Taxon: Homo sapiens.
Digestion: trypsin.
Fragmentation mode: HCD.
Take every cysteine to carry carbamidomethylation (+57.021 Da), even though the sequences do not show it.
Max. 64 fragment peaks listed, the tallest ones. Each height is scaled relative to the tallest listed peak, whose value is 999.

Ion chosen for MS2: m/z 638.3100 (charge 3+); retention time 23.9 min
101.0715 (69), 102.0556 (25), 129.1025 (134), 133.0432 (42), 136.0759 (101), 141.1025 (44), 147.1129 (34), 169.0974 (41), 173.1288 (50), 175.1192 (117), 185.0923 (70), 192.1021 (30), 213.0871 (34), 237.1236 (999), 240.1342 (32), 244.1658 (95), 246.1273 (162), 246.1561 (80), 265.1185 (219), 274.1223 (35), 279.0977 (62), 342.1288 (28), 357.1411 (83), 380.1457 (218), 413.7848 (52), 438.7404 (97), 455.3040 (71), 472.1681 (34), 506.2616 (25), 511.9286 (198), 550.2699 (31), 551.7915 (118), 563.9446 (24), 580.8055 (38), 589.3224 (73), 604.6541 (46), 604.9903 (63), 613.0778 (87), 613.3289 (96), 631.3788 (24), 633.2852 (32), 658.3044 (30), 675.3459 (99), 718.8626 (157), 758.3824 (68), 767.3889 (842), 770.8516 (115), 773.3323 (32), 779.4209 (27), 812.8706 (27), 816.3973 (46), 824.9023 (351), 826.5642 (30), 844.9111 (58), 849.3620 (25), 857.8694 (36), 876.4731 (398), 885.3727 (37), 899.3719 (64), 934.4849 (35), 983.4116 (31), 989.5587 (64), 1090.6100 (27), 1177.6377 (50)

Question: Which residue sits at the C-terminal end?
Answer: R = arginine.

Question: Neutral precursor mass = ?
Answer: Taking the proton mass 1.00728 off the m/z and then multiplying by 3 gives 1911.908 Da.

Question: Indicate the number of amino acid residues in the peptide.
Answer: The peptide has 17 residues.

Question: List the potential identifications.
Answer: TYDPSGDSTLPTCSKKR [firm]

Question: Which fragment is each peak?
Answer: 237.1236 = a2+, 767.3889 = y14++, 876.4731 = y7+, 824.9023 = y15++, 265.1185 = b2+, 380.1457 = b3+, 511.9286 = y14+++, 718.8626 = y13++, 175.1192 = y1+, 136.0759 = imm(Y), 675.3459 = y12++, 438.7404 = y7++, 357.1411 = internal DPSG, 589.3224 = y10++, 185.0923 = internal PS, 758.3824 = y14-H2O++, 989.5587 = y8+, 279.0977 = internal YD, 1177.6377 = y10+, 816.3973 = y15-NH3++, 133.0432 = imm(C(cam)), 580.8055 = y10-NH3++, 213.0871 = internal DP, 550.2699 = y15+++, 1090.6100 = y9+, 779.4209 = y6+